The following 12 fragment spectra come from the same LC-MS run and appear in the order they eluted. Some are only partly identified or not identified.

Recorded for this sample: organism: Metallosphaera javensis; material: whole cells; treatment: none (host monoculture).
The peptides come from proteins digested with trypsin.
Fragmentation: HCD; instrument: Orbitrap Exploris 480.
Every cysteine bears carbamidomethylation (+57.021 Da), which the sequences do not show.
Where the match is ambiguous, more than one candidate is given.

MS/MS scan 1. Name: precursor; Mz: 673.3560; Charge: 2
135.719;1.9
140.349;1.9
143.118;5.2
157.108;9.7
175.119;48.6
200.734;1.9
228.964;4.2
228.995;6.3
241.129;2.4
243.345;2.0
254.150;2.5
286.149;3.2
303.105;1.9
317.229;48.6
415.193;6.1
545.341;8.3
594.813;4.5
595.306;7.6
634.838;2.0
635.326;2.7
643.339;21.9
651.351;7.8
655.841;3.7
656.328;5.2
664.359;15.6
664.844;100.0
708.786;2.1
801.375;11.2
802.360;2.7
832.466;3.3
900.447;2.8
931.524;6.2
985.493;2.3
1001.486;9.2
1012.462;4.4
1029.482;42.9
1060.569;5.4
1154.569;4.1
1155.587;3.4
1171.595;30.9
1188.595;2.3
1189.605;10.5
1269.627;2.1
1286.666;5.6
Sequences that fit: none found

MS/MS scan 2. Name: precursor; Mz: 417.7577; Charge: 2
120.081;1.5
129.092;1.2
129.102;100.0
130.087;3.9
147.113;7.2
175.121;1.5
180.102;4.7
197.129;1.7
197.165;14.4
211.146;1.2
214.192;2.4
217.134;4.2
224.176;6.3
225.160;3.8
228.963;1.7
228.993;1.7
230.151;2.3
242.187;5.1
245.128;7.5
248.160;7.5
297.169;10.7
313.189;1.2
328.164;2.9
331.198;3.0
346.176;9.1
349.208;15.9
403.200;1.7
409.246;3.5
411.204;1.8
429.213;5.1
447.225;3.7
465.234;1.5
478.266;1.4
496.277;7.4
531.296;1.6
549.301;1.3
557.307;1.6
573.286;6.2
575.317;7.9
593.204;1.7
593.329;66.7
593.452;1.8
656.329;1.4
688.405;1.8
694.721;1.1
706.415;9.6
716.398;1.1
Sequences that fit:
1. KLPFTTK, confident
Fragment matches:
- 147.113: y1
- 248.160: y2
- 349.208: y3
- 496.277: y4
- 593.329: y5
- 297.169: y5++
- 706.415: y6
- 242.187: b2
- 688.405: b6
- 129.102: y1-H2O
- 130.087: y1-NH3
- 230.151: y2-H2O
- 331.198: y3-H2O
- 478.266: y4-H2O
- 575.317: y5-H2O
- 224.176: b2-H2O
- 225.160: b2-NH3
- 214.192: a2
- 409.246: p-NH3++
- 211.146: internal LP
- 217.134: internal PF-CO
- 245.128: internal PF
- 328.164: internal PFT-H2O
- 346.176: internal PFT
- 447.225: internal PFTT
- 120.081: imm. F

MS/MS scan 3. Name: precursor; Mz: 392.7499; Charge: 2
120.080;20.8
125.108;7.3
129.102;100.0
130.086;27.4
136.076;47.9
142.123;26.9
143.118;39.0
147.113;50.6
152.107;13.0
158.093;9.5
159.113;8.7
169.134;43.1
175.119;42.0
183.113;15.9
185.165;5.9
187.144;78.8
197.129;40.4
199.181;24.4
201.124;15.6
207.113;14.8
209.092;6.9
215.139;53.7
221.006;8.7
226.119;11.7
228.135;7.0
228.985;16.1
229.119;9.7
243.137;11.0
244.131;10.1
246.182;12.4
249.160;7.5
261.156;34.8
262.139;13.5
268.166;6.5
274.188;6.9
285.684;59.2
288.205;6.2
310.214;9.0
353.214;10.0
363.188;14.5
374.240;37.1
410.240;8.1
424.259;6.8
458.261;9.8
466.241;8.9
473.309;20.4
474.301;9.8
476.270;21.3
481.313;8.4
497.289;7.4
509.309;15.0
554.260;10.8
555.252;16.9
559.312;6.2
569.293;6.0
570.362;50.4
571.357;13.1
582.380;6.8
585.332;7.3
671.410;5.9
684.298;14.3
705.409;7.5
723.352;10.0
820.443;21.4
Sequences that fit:
1. LTPVLNK, probable
Fragment matches:
- 147.113: y1
- 261.156: y2
- 374.240: y3
- 473.309: y4
- 570.362: y5
- 285.684: y5++
- 671.410: y6
- 215.139: b2
- 129.102: y1-H2O
- 130.086: y1-NH3
- 244.131: y2-NH3
- 197.129: b2-H2O
- 187.144: a2
- 310.214: internal PVL

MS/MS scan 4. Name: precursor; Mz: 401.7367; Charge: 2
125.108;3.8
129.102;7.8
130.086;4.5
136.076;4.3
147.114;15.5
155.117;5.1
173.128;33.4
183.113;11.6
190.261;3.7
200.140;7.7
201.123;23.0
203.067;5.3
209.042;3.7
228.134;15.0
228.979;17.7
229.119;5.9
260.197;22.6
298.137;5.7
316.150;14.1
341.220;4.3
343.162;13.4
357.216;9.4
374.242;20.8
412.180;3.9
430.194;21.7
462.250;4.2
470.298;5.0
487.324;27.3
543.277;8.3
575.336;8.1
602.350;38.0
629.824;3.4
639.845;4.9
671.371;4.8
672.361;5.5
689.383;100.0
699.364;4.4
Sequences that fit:
1. LSDLNLK, probable
Fragment matches:
- 147.114: y1
- 260.197: y2
- 374.242: y3
- 487.324: y4
- 602.350: y5
- 689.383: y6
- 201.123: b2
- 316.150: b3
- 543.277: b5
- 129.102: y1-H2O
- 130.086: y1-NH3
- 357.216: y3-NH3
- 470.298: y4-NH3
- 671.371: y6-H2O
- 672.361: y6-NH3
- 183.113: b2-H2O
- 298.137: b3-H2O
- 173.128: a2
- 200.140: internal LN-CO
- 203.067: internal SD
- 228.134: internal LN
- 229.119: internal DL
- 341.220: internal LNL
- 343.162: internal DLN
- 430.194: internal SDLN

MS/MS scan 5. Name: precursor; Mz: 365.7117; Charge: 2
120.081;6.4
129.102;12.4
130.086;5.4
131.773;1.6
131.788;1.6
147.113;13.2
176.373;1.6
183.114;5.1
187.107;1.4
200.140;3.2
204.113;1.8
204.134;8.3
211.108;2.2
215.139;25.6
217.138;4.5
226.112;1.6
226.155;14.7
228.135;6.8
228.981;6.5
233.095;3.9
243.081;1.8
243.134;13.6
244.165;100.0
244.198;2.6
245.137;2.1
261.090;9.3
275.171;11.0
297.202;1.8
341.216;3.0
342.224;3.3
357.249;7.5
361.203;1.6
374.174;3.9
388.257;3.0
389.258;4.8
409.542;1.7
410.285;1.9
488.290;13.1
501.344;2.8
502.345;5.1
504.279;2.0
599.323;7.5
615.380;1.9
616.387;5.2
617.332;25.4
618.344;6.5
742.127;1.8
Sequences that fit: no peptide assigned
A peptide near this m/z would explain some peaks: LNLIAGK, 2+, precursor 364.74. Ions: y1 147.113, y2 204.134, b2 228.135, y3 275.171, b3 341.216, y4 388.257, y5 501.344, y6 615.380

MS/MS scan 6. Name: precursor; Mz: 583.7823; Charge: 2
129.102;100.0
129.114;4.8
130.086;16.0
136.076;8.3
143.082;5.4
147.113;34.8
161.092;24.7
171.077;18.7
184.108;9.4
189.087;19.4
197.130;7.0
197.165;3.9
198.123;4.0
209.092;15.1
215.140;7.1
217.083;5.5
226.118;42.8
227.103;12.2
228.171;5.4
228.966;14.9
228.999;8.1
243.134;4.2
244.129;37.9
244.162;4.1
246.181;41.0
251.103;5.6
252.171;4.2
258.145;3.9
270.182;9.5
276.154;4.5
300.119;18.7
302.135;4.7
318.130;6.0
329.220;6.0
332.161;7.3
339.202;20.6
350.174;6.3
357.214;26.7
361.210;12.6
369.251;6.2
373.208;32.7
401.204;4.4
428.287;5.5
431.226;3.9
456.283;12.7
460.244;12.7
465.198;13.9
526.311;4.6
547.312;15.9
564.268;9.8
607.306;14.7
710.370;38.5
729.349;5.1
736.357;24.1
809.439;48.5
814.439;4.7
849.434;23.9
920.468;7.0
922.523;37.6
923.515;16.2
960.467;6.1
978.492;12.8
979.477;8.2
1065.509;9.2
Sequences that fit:
1. TSEIEAEM(ox)IK, likely
Fragment matches:
- 147.113: y1
- 607.306: y5
- 736.357: y6
- 849.434: y7
- 978.492: y8
- 1065.509: y9
- 189.087: b2
- 318.130: b3
- 129.102: y1-H2O
- 130.086: y1-NH3
- 960.467: y8-H2O
- 171.077: b2-H2O
- 300.119: b3-H2O
- 161.092: a2

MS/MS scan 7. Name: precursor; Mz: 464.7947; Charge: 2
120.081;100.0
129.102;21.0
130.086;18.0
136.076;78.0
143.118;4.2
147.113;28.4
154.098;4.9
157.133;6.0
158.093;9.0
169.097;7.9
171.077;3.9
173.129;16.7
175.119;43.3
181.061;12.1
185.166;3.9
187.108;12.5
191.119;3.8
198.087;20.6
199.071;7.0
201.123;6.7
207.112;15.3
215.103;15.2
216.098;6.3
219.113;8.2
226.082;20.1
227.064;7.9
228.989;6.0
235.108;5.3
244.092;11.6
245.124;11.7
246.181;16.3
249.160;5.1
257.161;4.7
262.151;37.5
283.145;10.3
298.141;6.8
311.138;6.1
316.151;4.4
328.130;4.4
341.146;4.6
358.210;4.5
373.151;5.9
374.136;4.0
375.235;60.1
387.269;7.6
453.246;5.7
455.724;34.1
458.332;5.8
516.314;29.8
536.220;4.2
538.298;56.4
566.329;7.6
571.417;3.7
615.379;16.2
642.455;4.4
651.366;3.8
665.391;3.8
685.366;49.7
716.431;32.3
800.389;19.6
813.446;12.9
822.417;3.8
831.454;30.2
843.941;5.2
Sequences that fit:
1. QSAAILVVK, possible
2. QSAAIIVVK, possible
Leucine and isoleucine cannot be told apart here.
Fragment matches under the best match:
- 147.113: y1
- 246.181: y2
- 458.332: y4
- 571.417: y5
- 642.455: y6
- 216.098: b2
- 129.102: y1-H2O
- 130.086: y1-NH3
- 198.087: b2-H2O
- 199.071: b2-NH3
- 341.146: b4-NH3
- 453.246: b5-H2O
- 566.329: b6-H2O
- 665.391: b7-H2O
Likely also present: QDFYLSR, 2+, precursor 464.73. Ions: y1 175.119, b2 244.092, y2 262.151, y3 375.235, y4 538.298, y5 685.366, y6 800.389

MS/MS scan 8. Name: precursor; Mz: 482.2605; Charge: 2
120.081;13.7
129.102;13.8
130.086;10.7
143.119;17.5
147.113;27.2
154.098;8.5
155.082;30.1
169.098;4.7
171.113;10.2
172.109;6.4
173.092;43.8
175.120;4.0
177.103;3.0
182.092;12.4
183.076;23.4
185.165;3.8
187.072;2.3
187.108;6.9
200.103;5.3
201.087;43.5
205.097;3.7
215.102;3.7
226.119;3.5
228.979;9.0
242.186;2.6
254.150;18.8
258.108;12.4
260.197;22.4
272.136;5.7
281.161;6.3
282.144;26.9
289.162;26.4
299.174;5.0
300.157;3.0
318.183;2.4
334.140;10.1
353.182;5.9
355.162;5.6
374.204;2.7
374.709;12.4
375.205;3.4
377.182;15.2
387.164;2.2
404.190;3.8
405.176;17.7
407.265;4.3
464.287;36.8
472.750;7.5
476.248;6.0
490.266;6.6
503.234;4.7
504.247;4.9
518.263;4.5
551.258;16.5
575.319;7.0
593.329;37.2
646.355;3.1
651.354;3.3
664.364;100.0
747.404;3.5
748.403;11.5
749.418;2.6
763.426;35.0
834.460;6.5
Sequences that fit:
1. EALENFLK, likely
Fragment matches:
- 147.113: y1
- 260.197: y2
- 407.265: y3
- 763.426: y6
- 834.460: y7
- 201.087: b2
- 129.102: y1-H2O
- 130.086: y1-NH3
- 242.186: y2-H2O
- 183.076: b2-H2O
- 173.092: a2
- 375.205: internal NFL
- 504.247: internal LENF
- 120.081: imm. F

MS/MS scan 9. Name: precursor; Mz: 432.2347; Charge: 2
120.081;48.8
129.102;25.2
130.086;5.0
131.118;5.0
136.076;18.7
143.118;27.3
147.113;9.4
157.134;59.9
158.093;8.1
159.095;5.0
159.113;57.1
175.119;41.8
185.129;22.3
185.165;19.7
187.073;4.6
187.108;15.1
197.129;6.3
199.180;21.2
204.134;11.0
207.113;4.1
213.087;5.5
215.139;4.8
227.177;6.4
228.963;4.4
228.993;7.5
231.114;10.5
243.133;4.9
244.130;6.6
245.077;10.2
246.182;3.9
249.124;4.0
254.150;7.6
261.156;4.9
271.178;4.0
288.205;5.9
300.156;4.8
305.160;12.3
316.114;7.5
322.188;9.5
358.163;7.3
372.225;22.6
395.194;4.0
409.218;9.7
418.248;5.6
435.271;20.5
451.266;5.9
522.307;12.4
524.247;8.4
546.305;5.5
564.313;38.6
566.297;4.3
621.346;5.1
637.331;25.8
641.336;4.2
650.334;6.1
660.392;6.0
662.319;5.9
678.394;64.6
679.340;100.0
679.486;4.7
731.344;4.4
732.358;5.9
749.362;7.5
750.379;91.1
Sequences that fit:
1. LADELFR, confident
Fragment matches:
- 175.119: y1
- 322.188: y2
- 435.271: y3
- 564.313: y4
- 679.340: y5
- 750.379: y6
- 185.129: b2
- 300.156: b3
- 158.093: y1-NH3
- 305.160: y2-NH3
- 418.248: y3-NH3
- 546.305: y4-H2O
- 662.319: y5-NH3
- 157.134: a2
- 187.073: internal AD
- 215.139: internal EL-CO
- 243.133: internal EL
- 245.077: internal DE
- 316.114: internal ADE
- 358.163: internal DEL
- 120.081: imm. F

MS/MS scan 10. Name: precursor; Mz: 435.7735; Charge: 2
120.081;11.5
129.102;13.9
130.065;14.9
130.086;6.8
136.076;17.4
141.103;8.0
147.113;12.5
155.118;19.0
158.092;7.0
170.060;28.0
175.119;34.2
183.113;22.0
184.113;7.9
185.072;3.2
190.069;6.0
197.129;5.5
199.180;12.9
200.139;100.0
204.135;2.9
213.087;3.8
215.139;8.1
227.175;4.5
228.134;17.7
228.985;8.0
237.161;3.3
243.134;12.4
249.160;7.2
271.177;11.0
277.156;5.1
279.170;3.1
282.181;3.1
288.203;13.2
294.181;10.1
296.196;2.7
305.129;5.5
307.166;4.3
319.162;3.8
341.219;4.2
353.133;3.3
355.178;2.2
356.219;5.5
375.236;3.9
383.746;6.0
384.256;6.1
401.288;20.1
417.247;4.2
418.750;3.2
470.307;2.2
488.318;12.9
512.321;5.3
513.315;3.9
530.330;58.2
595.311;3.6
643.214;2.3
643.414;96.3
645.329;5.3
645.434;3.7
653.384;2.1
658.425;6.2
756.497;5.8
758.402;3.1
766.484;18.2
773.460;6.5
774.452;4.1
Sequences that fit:
1. QVLLELR, probable
Fragment matches:
- 175.119: y1
- 288.203: y2
- 417.247: y3
- 530.330: y4
- 643.414: y5
- 228.134: b2
- 341.219: b3
- 158.092: y1-NH3
- 271.177: y2-NH3
- 512.321: y4-H2O
- 200.139: a2
- 199.180: internal LL-CO
- 215.139: internal LE-CO
- 227.175: internal LL
- 243.134: internal LE
- 356.219: internal LLE

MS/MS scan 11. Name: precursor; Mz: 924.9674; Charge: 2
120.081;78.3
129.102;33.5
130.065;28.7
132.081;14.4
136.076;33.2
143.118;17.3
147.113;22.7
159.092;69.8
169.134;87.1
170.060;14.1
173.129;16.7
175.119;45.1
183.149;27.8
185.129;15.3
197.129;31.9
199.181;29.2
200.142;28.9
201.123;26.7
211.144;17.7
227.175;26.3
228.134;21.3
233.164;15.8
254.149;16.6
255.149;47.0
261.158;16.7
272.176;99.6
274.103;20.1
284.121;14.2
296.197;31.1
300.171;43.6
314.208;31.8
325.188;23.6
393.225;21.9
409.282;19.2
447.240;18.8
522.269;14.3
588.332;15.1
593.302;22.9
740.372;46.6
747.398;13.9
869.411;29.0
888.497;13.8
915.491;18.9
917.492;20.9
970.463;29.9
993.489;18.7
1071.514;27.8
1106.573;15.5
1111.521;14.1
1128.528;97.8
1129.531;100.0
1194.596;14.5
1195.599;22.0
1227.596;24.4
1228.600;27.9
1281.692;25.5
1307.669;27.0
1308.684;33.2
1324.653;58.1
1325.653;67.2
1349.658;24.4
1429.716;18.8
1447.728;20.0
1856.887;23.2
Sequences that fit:
1. ASDIINELDMMGIISAR, possible
Fragment matches:
- 175.119: y1
- 993.489: y9
- 1106.573: y10
- 1349.658: y12
- 274.103: b3

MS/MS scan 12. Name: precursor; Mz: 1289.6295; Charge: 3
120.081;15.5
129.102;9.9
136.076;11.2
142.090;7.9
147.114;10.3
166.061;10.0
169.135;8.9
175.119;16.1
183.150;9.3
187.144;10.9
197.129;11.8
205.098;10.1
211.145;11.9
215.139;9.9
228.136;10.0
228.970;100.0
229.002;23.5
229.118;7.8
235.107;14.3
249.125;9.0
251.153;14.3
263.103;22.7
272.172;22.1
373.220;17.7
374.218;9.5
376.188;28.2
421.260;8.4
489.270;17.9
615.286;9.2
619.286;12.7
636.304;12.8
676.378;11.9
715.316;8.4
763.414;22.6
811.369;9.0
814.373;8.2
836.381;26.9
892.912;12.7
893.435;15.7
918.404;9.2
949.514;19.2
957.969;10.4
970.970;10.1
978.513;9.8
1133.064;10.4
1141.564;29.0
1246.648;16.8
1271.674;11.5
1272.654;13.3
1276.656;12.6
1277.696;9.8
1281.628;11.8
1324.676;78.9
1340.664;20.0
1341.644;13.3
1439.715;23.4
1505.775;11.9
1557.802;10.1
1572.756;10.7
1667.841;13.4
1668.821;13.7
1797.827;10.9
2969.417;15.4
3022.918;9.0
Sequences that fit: none found